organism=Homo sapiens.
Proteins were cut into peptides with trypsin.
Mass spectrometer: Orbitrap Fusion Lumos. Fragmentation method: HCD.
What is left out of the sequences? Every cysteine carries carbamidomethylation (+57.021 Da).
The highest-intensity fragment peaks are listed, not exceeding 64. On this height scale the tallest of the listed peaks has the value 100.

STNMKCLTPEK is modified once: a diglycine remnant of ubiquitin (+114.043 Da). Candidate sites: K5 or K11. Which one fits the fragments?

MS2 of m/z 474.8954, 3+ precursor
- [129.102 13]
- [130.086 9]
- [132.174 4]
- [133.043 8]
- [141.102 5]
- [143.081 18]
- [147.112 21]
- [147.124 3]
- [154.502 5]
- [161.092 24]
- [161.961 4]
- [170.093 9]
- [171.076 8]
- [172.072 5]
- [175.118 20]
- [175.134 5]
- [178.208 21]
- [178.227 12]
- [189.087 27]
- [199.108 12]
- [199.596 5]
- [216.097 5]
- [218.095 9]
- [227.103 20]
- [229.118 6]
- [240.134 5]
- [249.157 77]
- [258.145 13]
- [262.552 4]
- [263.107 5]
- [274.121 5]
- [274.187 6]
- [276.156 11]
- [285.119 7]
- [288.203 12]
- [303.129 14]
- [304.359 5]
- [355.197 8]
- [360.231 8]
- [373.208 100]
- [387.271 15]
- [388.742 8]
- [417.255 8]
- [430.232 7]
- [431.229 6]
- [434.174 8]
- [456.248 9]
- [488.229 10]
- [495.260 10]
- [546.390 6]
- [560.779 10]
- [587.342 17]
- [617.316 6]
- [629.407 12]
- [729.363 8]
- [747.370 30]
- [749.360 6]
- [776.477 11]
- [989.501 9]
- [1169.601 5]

Modification at K5 explains y1 at 147.112, y3 at 373.208 and y6 at 747.370; modification at K11 does not. It is on K5, making the peptide STNMK[GG]CLTPEK.

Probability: 99%
Fragment assignments: 129.102 = y1-H2O; 130.086 = y1-NH3; 133.043 = imm(C(cam)); 147.112 = y1; 161.092 = a2; 171.076 = b2-H2O; 189.087 = b2; 199.108 = int(TP); 216.097 = int(TN); 227.103 = int(PE); 229.118 = y4-NH3^2; 258.145 = y2-H2O; 274.121 = int(CL); 276.156 = y2; 285.119 = b3-H2O; 303.129 = b3; 355.197 = y3-H2O; 373.208 = y3; 434.174 = b4; 456.248 = y4-H2O; 488.229 = int(NMK[GG]); 495.260 = y7^2; 560.779 = y8^2; 587.342 = y5; 729.363 = y6-H2O; 747.370 = y6; 989.501 = y7